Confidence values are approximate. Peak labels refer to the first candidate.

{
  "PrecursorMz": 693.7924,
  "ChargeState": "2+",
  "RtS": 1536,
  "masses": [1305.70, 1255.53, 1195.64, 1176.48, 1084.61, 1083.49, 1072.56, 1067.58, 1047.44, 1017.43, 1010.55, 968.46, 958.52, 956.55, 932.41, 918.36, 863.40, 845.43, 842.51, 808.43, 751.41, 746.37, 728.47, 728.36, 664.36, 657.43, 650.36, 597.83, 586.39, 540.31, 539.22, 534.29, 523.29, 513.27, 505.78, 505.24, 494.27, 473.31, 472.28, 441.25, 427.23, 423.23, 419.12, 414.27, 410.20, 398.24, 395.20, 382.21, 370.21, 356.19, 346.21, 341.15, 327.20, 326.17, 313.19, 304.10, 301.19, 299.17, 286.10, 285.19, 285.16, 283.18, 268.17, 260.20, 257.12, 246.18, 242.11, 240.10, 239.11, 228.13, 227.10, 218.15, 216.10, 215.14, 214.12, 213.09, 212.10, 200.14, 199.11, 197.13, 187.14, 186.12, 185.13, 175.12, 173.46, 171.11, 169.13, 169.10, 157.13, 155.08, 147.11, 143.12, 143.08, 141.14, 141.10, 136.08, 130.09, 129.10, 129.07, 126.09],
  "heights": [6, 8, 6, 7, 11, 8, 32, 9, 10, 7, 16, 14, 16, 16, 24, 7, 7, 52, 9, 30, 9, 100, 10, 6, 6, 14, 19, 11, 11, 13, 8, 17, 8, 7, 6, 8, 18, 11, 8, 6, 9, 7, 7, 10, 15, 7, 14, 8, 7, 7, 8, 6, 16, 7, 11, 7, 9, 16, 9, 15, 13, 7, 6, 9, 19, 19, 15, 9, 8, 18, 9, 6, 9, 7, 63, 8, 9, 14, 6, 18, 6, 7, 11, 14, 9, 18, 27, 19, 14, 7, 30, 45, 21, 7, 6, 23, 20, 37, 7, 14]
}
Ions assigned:
175.12 y1 +R
423.23 y3 +FT
494.27 y4 +A
650.36 y6 +GV
751.41 y7 +T
808.43 y8 +G
968.46 y9 +C(+57.02)
1083.49 y10 +D
1255.53 y12 +GD
304.10 b3 +MGD
419.12 b4 +D
Proposed sequence: MGDDC(+57.02)GTGVAFTR, 90%
Modifications: carbamidomethylation on C5; Bond coverage: 9 of 12; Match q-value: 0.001; Neutral mass: 1385.570 Da; Peptide ends: one end was not made by the enzyme

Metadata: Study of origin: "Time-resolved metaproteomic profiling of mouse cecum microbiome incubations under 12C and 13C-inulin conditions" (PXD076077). Protease used: trypsin. The instrument in this experiment was Orbitrap Fusion; ions were fragmented by HCD.